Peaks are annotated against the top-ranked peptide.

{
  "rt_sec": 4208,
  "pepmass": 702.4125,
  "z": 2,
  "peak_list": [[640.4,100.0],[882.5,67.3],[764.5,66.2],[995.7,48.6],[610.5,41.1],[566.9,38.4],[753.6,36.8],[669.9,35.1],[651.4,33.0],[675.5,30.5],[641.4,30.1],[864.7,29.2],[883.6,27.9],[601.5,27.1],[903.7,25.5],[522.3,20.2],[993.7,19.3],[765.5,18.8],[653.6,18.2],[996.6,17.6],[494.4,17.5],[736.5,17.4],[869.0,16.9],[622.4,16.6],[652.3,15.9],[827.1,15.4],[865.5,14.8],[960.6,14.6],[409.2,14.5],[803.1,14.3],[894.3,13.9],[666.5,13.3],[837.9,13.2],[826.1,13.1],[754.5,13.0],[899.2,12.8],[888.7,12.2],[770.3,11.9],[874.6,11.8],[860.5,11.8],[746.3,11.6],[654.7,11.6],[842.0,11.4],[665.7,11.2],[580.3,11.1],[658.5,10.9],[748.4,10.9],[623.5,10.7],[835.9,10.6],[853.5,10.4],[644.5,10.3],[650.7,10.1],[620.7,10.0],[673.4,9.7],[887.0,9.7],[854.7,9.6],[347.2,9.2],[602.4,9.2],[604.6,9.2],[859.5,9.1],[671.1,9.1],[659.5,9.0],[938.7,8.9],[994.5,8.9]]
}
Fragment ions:
y3	347.2
y6	640.4
y7	753.6
y8	882.5
y9	995.7
y10^2	566.9
y11^2	610.5
b4	409.2
b5	522.3
b6	651.4
b7	764.5
y6-H2O	622.4
a5	494.4
y6 iso1	641.4
b6 iso1	652.3
y7 iso1	754.5
b7 iso1	765.5
y8 iso1	883.6
y9 iso1	996.6
Assignment: AISHLELPPVSIK, probable
Chemical formula: C65H110N16O18
Precursor mass error: -5.7 ppm
Backbone bonds with an ion: 7 of 12
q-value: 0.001
From protein: DUF1410 domain-containing protein (mhp446, Q600K9)
Organism: Mesomycoplasma hyopneumoniae
Precursor neutral mass: 1402.810 Da
Order not fixed by the main ion series: A1-I2, P8-V10, S11-K13

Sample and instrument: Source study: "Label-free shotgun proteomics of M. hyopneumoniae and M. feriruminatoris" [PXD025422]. Species listed for the study: Mesomycoplasma hyopneumoniae 232 and Mycoplasma feriruminatoris. Peptides were generated by digestion with trypsin. Acquisition details: instrument LTQ Orbitrap Velos, fragmentation CID. Fragment masses are of low resolution, good to about 0.5 m/z.